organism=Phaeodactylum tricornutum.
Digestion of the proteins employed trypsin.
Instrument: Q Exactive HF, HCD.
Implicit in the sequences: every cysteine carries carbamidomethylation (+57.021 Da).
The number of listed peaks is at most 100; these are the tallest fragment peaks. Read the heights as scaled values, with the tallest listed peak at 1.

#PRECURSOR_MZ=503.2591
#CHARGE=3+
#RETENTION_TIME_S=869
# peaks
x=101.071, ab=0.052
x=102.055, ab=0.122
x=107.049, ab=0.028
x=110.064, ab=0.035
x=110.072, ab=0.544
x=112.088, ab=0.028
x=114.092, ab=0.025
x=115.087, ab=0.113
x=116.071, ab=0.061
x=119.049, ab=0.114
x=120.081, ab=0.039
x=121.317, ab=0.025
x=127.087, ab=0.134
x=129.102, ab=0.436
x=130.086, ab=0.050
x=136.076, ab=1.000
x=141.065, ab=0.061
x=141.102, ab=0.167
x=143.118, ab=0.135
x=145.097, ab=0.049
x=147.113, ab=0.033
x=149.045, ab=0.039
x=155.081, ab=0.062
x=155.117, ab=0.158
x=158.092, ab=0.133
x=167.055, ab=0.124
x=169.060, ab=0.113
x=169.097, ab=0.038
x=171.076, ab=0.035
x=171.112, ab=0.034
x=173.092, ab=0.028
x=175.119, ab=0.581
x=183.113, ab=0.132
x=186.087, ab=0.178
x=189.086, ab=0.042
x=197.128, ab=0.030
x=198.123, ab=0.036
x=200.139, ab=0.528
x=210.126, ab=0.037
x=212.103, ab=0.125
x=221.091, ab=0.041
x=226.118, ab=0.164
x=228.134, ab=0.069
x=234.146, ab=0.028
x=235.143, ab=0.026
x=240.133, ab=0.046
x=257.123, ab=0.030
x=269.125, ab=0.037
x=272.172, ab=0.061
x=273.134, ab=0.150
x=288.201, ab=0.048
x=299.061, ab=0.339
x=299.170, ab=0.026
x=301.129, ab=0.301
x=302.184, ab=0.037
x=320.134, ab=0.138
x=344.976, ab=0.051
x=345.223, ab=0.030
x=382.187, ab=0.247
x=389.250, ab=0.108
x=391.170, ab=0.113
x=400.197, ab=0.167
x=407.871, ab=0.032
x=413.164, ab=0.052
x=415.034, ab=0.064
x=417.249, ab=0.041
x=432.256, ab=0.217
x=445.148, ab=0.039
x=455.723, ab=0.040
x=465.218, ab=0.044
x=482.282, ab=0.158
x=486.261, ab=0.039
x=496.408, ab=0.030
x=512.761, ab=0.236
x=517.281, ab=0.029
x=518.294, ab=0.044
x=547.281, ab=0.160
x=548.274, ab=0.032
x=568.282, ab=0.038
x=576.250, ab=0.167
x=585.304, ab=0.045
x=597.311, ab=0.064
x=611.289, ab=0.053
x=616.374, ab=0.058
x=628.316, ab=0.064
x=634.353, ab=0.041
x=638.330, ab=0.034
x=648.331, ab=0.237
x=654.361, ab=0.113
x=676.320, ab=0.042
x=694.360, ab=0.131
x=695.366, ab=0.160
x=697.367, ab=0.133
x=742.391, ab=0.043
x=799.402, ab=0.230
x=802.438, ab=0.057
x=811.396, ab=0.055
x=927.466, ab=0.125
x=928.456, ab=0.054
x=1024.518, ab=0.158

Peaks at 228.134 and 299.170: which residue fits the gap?
The residue matching the gap of 71.036 is alanine (A), residue mass 71.037.

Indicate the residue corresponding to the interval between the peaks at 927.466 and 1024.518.
With a residue mass of 97.053, proline (P) matches the gap of 97.052.

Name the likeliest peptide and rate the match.
NIANAPQGSHTIER
Confidence in the match: 0.99

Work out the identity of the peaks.
101.071  immonium Q
102.055  immonium E
110.072  immonium H
112.088  immonium R-NH3
158.092  y1-NH3
175.119  y1
200.139  a2
210.126  b2-H2O
228.134  b2
257.123  internal ANA
299.170  b3
417.249  y3
455.723  y8-NH3^2
512.761  y9^2
518.294  y4
548.274  y10^2
638.330  y5-NH3
697.367  y13^2
742.391  y6
799.402  y7
927.466  y8
1024.518  y9